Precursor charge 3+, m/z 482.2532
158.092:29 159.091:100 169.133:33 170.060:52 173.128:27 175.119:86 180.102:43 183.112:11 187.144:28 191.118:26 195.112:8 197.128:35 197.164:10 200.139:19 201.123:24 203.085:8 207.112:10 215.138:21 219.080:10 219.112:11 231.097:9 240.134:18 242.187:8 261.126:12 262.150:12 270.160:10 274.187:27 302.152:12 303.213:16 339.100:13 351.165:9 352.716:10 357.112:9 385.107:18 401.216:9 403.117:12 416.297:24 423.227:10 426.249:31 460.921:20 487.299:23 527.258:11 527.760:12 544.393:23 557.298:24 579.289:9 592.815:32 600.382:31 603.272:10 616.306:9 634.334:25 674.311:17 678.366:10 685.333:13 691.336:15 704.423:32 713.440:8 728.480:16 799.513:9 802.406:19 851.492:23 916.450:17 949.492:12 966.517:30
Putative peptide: LM[+15.9949]AFDFC[+57.0215]KIKR, 99%
Modifications: oxidation on M2 and carbamidomethylation on C7
Elemental formula: C65H105N17O16S2
Monoisotopic mass: 1443.7367 Da
Share of listed intensity explained: 35%
Bonds covered: 9 of 10
From protein: Clathrin assembly protein AP180 (AP180, Q9U6M6)
Protein positions: 160-170
Precursor neutral mass: 1443.738 Da
Stretches of unproven order: L1-M2
Assignments:
mz,ion
158.092,y(1)-NH3
175.119,y(1)
197.128,b(2)-CH4SO
200.139,y(3)-NH3^2+
261.126,b(2)
303.213,y(2)
352.716,y(5)^2+
416.297,y(3)
426.249,y(6)^2+
460.921,p-CH4SO^3+
544.393,y(4)
557.298,y(8)^2+
592.815,y(9)^2+
704.423,y(5)
851.492,y(6)
949.492,y(7)-NH3
966.517,y(7)

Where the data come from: Species listed for the study: Homo sapiens and Doryteuthis pealeii. For digestion, trypsin was used. Fragment spectra were generated by HCD and measured on Orbitrap Exploris 480.